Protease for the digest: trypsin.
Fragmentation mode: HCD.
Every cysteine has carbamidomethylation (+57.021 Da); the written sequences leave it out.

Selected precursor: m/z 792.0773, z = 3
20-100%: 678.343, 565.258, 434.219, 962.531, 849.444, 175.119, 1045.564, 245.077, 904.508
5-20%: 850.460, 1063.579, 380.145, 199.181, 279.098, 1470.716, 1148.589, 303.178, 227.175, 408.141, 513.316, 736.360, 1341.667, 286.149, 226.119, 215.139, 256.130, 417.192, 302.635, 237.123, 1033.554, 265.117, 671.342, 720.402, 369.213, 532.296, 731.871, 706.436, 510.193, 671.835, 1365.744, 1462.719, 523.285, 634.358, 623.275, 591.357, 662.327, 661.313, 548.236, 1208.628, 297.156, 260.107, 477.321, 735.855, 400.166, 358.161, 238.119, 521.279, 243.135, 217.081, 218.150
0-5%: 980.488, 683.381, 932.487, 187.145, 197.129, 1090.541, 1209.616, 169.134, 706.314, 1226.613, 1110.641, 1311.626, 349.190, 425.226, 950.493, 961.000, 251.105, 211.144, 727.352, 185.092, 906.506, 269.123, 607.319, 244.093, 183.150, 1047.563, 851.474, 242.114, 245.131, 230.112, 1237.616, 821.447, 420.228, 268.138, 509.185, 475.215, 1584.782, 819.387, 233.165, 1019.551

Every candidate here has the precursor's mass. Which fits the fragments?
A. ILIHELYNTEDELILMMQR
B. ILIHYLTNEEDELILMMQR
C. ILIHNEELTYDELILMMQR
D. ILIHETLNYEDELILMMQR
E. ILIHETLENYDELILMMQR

ILIHNEELTYDELILMMQR (C).

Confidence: 99%
Fragment assignments: 678.343 is y5+; 565.258 is y4+; 434.219 is y3+; 962.531 is b8+; 849.444 is b7+; 175.119 is y1+; 1045.564 is b9-H2O+; 245.077 is int. DE; 904.508 is y7+; 1063.579 is b9+; 380.145 is int. TYD; 199.181 is a2+; 279.098 is int. YD; 1470.716 is b12+; 1148.589 is y9+; 303.178 is y2+; 227.175 is b2+; 408.141 is int. YDE; 1341.667 is b11+; 286.149 is y2-NH3+; 215.139 is int. LT; 417.192 is y3-NH3+; 237.123 is int. TY-CO; 1033.554 is y8+; 265.117 is int. TY; 671.342 is b11++; 720.402 is b6+; 532.296 is b9++; 510.193 is int. HNEE; 523.285 is b9-H2O++; 591.357 is b5+; 662.327 is b11-H2O++; 661.313 is y5-NH3+; 548.236 is y4-NH3+; 1208.628 is b10-H2O+; 260.107 is int. MQ; 477.321 is b4+; 735.855 is b12++; 358.161 is int. DEL; 243.135 is int. EL; 217.081 is int. DE-CO; 187.145 is int. LT-CO; 197.129 is int. LT-H2O; 1209.616 is b10-NH3+; 1311.626 is y10+; 425.226 is b7++; 251.105 is int. YD-CO; 727.352 is b12-NH3++; 244.093 is int. NE; 245.131 is int. LM; 821.447 is a7+; 509.185 is int. TYDE; 819.387 is y13-NH3++
Looks chimeric with: ATTLIGASVVPGAFNDQVLTAMAK, charge 3, m/z 792.43; its peaks: 218.150 is y2+; 349.190 is y3+; 420.228 is y4+; 521.279 is y5+; 634.358 is y6+